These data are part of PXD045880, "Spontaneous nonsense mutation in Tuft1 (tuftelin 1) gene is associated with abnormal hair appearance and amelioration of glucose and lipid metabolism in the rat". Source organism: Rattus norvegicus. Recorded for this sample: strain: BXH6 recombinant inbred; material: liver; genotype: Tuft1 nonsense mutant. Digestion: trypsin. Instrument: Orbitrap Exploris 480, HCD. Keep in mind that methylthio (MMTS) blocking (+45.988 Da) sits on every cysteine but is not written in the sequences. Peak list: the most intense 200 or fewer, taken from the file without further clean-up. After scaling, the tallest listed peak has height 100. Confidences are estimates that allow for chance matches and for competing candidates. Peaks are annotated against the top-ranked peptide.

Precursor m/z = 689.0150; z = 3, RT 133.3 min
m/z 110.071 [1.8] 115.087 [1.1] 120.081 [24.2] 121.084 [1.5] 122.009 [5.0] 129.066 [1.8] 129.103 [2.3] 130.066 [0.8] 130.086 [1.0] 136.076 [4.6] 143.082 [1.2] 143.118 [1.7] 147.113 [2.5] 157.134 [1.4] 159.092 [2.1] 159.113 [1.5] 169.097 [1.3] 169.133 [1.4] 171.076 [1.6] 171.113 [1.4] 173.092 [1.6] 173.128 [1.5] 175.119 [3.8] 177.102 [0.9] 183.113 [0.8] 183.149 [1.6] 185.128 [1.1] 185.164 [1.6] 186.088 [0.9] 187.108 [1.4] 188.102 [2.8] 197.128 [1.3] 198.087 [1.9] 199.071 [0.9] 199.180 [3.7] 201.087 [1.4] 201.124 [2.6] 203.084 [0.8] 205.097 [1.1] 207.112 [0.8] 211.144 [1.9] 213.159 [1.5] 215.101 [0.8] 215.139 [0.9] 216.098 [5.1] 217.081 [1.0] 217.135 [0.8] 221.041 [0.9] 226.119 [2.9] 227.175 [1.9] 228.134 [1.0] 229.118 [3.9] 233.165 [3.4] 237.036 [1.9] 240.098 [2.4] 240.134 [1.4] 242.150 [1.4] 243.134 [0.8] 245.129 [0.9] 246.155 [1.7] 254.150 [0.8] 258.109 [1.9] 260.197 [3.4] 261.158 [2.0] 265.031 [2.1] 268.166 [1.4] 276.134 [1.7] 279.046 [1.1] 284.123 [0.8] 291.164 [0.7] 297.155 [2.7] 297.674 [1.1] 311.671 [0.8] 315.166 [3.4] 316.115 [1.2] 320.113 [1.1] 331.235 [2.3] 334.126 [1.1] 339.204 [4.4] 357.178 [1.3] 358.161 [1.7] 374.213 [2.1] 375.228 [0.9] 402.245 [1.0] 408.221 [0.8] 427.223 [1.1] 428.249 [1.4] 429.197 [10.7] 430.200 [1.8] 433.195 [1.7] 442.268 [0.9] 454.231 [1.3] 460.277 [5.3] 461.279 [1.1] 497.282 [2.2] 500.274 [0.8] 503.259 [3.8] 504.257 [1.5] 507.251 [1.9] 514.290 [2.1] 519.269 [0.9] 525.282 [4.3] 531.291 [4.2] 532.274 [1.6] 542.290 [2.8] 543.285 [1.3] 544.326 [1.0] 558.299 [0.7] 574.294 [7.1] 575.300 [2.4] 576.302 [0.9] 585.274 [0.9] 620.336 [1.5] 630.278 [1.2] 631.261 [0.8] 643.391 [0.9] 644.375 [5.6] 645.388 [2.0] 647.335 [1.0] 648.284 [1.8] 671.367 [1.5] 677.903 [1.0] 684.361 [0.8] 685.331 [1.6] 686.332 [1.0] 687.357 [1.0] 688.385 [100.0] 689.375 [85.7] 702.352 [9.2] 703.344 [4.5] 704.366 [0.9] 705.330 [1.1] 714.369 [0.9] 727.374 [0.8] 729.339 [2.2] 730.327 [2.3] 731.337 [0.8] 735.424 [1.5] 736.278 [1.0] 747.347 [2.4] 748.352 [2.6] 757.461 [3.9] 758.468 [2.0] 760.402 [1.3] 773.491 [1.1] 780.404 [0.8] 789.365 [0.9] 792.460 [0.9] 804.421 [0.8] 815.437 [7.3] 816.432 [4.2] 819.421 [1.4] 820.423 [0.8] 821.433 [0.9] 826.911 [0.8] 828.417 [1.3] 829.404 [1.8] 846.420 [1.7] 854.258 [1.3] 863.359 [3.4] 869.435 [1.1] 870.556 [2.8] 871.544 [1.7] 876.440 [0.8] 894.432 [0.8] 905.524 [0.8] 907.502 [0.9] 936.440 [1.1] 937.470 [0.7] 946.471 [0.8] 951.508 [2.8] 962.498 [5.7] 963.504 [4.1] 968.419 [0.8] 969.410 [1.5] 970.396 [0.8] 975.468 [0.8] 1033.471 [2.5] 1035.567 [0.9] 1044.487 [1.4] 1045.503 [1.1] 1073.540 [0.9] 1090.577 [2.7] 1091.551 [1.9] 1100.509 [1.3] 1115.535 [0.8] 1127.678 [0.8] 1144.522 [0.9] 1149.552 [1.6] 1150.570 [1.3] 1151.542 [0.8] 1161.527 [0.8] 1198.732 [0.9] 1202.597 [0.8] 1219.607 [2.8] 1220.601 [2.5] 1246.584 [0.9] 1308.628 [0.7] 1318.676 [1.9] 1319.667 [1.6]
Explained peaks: 120.081 imm. F; 702.352 y6; 815.437 y7; 574.294 y5; 962.498 y8; 216.098 b2; 963.504 y8 M+1; 175.119 y1; 503.259 y4; 315.166 b3; 1219.607 y10; 188.102 a2; 297.155 b3-H2O; 1220.601 y10 M+1; 747.347 b7; 575.300 y5 M+1; 730.327 b7-NH3; 729.339 b7-H2O; 374.213 y3; 198.087 b2-H2O; 1318.676 y11; 648.284 b6; 846.420 b8; 246.155 y2; 433.195 VLCA internal; 685.331 y6-NH3; 121.084 imm. F M+1; 428.249 b4; 828.417 b8-H2O; 357.178 VEQ internal; 630.278 b6-H2O; 334.126 LCA internal; 686.332 y6-NH3 M+1; 199.071 b2-NH3; 1073.540 y9-NH3; 576.302 y5 M+2; 731.337 b7-NH3 M+1; 408.221 y7++; 631.261 b6-NH3; 975.468 b9
Candidate: NTVLCAVVEQFLQAEQAR 0.99
Modifications: only the fixed ones; Theoretical neutral mass: 2064.0132 Da; Precursor error: +4.8 ppm; Matched intensity: 22%; Cleavages seen: 15 of 17; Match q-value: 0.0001; From protein: E3 ubiquitin/ISG15 ligase TRIM25 (Trim25, Q6P7B3); Measured neutral mass: 2064.023 Da; Order not fixed by the main ion series: N1-T2, C5-A6